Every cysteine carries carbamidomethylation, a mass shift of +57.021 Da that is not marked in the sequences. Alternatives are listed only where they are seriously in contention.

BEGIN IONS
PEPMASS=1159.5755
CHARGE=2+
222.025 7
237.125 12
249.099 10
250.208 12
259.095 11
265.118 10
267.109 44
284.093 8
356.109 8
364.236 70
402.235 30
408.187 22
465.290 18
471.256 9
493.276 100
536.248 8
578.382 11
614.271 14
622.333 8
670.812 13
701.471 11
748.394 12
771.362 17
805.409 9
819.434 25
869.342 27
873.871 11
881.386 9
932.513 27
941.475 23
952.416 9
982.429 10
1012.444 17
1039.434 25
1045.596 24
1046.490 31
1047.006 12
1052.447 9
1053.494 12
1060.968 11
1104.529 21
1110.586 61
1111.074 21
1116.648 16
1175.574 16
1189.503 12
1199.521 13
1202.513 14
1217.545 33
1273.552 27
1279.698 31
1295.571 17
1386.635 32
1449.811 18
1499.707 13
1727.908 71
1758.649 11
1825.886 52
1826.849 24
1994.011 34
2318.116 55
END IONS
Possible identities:
* LIHEPSAALLAYGIGQDS[Phospho]PTGK (0.99)
Modified residues: phosphorylation on S18 | Molecular formula: C100H161N26O35P | Mass error: +0.4 ppm | Matched intensity: 66% | Source protein: Heat shock 70 kDa protein 14 (HSPA14, Q0VDF9) | Order taken from the database: P5-A7, G15-S18, P19-K22
Peak labels: {"b4": 493.276, "y18-H3PO4": 1727.908, "b3": 364.236, "p-H3PO4++": 1110.586, "y18": 1825.886, "internal HE": 267.109, "y20-H3PO4": 1994.011, "y13": 1386.635, "b12": 1279.698, "y20++": 1046.490, "y4": 402.235, "y8": 869.342, "y12": 1273.552, "b9": 932.513, "b8": 819.434, "y10": 1039.434, "b10": 1045.596, "y10-H3PO4": 941.475, "y11-H3PO4": 1104.529, "b14": 1449.811, "y8-H3PO4": 771.362, "b11": 1116.648, "y12-H3PO4": 1175.574, "y11": 1202.513, "y14": 1499.707, "b7": 748.394, "internal HE-H2O": 249.099, "y9": 982.429, "y5-H3PO4": 471.256}

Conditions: The sample originates from Homo sapiens. Peptides were generated by digestion with trypsin. Instrument | Q Exactive HF-X. Multiply charged fragments may be listed at their singly charged m/z, since the data were charge-deconvoluted.